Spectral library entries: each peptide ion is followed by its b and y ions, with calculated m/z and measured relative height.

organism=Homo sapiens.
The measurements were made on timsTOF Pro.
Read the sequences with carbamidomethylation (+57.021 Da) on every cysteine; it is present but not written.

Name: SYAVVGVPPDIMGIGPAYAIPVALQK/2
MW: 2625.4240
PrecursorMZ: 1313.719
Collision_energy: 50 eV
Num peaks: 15
322.140 35 b3
421.208 37 b4
459.293 18 y4
520.277 36 b5
558.361 24 y5
577.298 57 b6
655.414 100 y6
676.366 87 b7
768.498 47 y7
839.535 9 y8
870.472 56 b9
1002.598 33 y9
1098.583 8 b11
1227.710 32 y12
1397.815 36 y14

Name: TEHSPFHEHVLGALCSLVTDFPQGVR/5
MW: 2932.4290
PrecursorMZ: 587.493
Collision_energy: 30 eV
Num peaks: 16
278.664 72 y5 2+
352.198 27 y6 2+
368.156 26 b3
455.188 35 b4
459.267 27 y4
552.241 55 b5
556.320 56 y5
601.273 100 b10 2+
657.815 26 b11 2+
686.326 15 b12 2+
703.389 23 y6
721.844 50 b13 2+
778.386 55 b14 2+
818.416 28 y7
919.463 21 y8
1018.532 11 y9

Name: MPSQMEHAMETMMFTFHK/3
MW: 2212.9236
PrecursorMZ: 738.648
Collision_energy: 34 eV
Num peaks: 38
284.172 35 y2
316.133 25 b3
340.182 45 y5 2+
405.702 76 y6 2+
421.170 80 b7 2+
431.240 42 y3
444.191 34 b4
456.689 30 b8 2+
521.746 40 y8 2+
522.209 49 b9 2+
532.288 32 y4
575.232 12 b5
586.267 100 y9 2+
586.730 42 b10 2+
637.254 25 b11 2+
651.788 58 y10 2+
679.356 61 y5
687.306 11 y11 2+
702.774 77 b12 2+
704.274 55 b6
755.836 25 y12 2+
768.295 32 b13 2+
810.397 96 y6
820.357 83 y13 2+
841.333 18 b7
841.829 47 b14 2+
885.877 42 y14 2+
892.353 12 b15 2+
912.370 29 b8
941.437 49 y7
993.422 45 y16 2+
1041.949 43 y17 2+
1042.485 12 y8
1043.411 56 b9
1171.527 14 y9
1273.501 11 b11
1302.568 55 y10
1639.707 28 y13

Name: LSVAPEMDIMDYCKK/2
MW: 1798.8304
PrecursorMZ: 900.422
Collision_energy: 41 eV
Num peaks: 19
201.123 48 b2
275.208 43 y2
300.192 100 b3
371.229 90 b4
435.238 64 y3
468.282 14 b5
597.324 53 b6
598.302 77 y4
713.329 58 y5
728.365 11 b7
843.392 85 b8
844.369 38 y6
957.453 51 y7
1072.480 22 y8
1203.521 28 y9
1332.563 12 y10
1365.606 33 b12
1429.616 53 y11
1500.653 40 y12

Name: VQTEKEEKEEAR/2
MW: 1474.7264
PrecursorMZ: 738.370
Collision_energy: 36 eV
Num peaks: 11
246.156 100 y2
458.225 58 b4
504.241 53 y4
586.320 22 b5
715.362 51 b6
761.379 51 y6
890.421 27 y7
1018.516 53 y8
1147.559 49 y9
1230.585 64 b10
1248.607 78 y10

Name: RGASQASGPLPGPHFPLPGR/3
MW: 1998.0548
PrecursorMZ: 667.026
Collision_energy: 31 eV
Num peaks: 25
329.193 16 y3
358.178 34 b8 2+
372.199 7 b4
412.232 33 y7 2+
460.759 78 y8 2+
463.246 19 b10 2+
489.269 51 y9 2+
500.258 7 b5
537.796 74 y10 2+
539.330 100 y5
571.295 20 b6
642.864 52 y12 2+
657.339 62 b14 2+
658.327 52 b7
671.375 25 y13 2+
686.398 34 y6
715.348 65 b8
730.873 37 b15 2+
779.400 30 b16 2+
823.457 32 y7
920.510 34 y8
925.485 85 b10
977.532 8 y9
1074.584 14 y10
1079.559 19 b12

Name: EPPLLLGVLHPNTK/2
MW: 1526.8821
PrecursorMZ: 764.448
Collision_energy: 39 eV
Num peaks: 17
227.103 27 b2
324.155 7 b3
437.239 17 b4
459.256 30 y4
550.324 71 b5
596.315 76 y5
663.408 13 b6
709.399 48 y6
720.429 23 b7
808.468 28 y7
819.497 26 b8
865.489 100 y8
932.582 26 b9
978.573 43 y9
1091.657 35 y10
1204.741 33 y11
1301.794 27 y12

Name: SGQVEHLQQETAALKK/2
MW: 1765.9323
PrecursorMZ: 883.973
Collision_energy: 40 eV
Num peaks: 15
273.119 52 b3
275.208 100 y2
372.188 21 b4
388.292 17 y3
459.329 38 y4
530.366 46 y5
631.414 75 y6
638.289 24 b6
751.373 17 b7
760.456 43 y7
879.432 40 b8
1016.573 43 y9
1129.658 60 y10
1136.533 79 b10
1379.655 17 b13

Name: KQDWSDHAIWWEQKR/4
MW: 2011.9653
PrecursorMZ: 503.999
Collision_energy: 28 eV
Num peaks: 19
303.214 28 y2
372.188 32 b3
431.272 60 y3
449.196 30 b7 2+
466.741 60 y6 2+
484.715 38 b8 2+
541.257 28 b9 2+
558.267 20 b4
558.801 7 y8 2+
560.315 100 y4
728.360 25 y11 2+
746.394 42 y5
760.326 47 b6
821.400 27 y12 2+
897.385 27 b7
932.474 21 y6
968.422 26 b8
1081.506 6 b9
1253.654 7 y9

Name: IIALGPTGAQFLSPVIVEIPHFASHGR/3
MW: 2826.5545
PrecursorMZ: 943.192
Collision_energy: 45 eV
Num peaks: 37
227.175 49 b2
232.140 52 y2
298.213 45 b3
369.199 59 y3
406.202 53 y7 2+
411.297 57 b4
454.728 100 y8 2+
456.231 39 y4
468.318 87 b5
511.270 75 y9 2+
527.268 34 y5
565.371 27 b6
625.325 39 y11 2+
674.337 33 y6
681.867 28 y12 2+
723.440 64 b8
779.928 46 y14 2+
794.477 30 b9
811.396 57 y7
823.444 80 y15 2+
879.986 45 y16 2+
908.449 46 y8
922.536 11 b10
953.520 27 y17 2+
1017.550 50 y18 2+
1021.533 49 y9
1053.068 83 y19 2+
1081.579 79 y20 2+
1132.103 48 y21 2+
1150.575 11 y10
1180.629 82 y22 2+
1209.140 74 y23 2+
1249.644 53 y11
1265.682 45 y24 2+
1269.720 11 b13
1301.200 45 y25 2+
1362.728 13 y12

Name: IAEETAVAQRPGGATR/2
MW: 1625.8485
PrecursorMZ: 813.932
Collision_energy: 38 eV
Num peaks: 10
185.128 43 b2
314.171 60 b3
443.214 60 b4
544.261 38 b5
558.299 100 y6
615.298 26 b6
714.367 19 b7
913.496 43 y9
1069.564 76 b10
1083.602 17 y11

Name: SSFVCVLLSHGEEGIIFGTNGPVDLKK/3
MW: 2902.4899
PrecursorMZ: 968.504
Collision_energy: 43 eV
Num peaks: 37
322.140 61 b3
388.292 63 y3
421.208 23 b4
486.280 67 y9 2+
503.319 32 y4
514.790 38 y10 2+
581.239 22 b5
588.325 56 y11 2+
644.867 80 y12 2+
658.819 75 b12 2+
680.307 71 b6
699.440 11 y6
723.340 27 b13 2+
729.919 22 y14 2+
751.851 56 b14 2+
756.461 32 y7
793.391 37 b7
808.393 100 b15 2+
864.935 19 b16 2+
870.504 47 y8
887.473 51 y17 2+
906.475 10 b8
956.002 20 y18 2+
971.552 26 y9
999.518 95 y19 2+
1028.573 58 y10
1056.060 19 y20 2+
1112.602 25 y21 2+
1130.566 18 b10
1162.136 32 y22 2+
1175.642 9 y11
1242.152 10 y23 2+
1288.726 28 y12
1291.686 25 y24 2+
1445.673 40 b13
1458.832 29 y14
1502.694 19 b14